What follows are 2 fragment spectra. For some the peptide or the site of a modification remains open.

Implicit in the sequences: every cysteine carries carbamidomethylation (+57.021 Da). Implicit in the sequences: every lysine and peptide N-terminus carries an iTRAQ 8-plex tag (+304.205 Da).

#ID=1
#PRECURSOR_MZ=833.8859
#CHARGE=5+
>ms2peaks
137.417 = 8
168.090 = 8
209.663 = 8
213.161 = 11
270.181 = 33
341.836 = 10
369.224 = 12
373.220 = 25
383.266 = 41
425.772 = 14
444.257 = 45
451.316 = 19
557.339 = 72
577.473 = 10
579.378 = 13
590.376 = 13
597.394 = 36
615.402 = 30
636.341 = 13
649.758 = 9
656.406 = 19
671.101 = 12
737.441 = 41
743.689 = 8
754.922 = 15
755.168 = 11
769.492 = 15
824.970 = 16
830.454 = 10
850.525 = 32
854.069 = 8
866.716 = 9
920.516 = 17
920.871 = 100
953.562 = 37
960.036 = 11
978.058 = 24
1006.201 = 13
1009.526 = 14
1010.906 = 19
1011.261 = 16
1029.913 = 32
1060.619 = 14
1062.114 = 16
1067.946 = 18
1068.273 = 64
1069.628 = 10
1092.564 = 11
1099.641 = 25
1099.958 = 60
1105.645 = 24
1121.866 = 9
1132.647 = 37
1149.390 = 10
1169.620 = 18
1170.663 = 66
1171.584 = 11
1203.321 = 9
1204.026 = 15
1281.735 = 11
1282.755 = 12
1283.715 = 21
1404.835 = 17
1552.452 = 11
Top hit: TLAFLLPAM(+15.99)IHINAQPYLKPGDGPIVLVLAPTR via the M+1 peak
Probability correct: 0.80
Alternative assignments: TLAFLLPAM(+15.99)IHIN(+0.98)AQPYLKPGDGPIVLVLAPTR - 0.05
Annotation (top candidate): b19(3+) 920.871; y5 557.339; y27(3+) isotope 1068.273; y4 444.257; b4 737.441; b26(3+) 1132.647; b5 850.525; y3 373.220; b25(3+) 1099.641; y18(2+) 1105.645; b15(2+) 978.058; y6 656.406; y27(3+) 1067.946; y14 1404.835; y7 769.492; y8-H2O(2+) 425.772; b3 590.376

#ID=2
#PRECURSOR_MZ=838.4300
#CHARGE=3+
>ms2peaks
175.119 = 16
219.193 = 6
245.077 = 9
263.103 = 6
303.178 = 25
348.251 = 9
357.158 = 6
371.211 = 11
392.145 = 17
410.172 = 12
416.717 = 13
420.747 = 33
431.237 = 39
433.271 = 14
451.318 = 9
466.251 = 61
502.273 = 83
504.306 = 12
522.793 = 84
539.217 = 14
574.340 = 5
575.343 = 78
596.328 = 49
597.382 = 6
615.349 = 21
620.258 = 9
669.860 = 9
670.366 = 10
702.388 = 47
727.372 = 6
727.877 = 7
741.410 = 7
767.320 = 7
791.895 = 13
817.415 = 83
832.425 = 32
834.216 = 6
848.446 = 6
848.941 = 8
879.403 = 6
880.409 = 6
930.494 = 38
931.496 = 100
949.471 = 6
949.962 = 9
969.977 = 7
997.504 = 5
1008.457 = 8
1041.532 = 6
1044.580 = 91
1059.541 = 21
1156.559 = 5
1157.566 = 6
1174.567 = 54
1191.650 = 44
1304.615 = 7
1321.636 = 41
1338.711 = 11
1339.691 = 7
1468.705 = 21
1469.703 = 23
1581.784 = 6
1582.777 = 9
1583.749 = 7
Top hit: QAAPCVLFFDELDSIAQQR via the M+1 peak
Probability correct: 0.99
Annotation: b6 931.496; b7 1044.580; y7 817.415; y4 502.273; b3 575.343; y10 1174.567; y6 702.388; b8 1191.650; y11 1321.636; y3 431.237; y8 930.494; b5 832.425; y2 303.178; y12 isotope 1469.703; y9 1059.541; y12 1468.705; y5 615.349; int FDE 392.145; y1 175.119; b1 433.271; b2 504.306; int FFD 410.172; b9 1338.711; b11 1582.777; int DE 245.077; y11-NH3 1304.615; y10-H2O isotope 1157.566; int FD 263.103; int PCV 357.158; y9-H2O 1041.532; y13 1581.784; y10-H2O 1156.559

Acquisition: Taxonomy: Phaeodactylum tricornutum. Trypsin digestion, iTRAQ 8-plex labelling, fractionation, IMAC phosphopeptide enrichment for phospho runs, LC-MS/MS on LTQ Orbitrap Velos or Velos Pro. Conditions of this sample: material: cells. Peptides were generated by digestion with trypsin. The peptides were measured on LTQ Orbitrap Velos.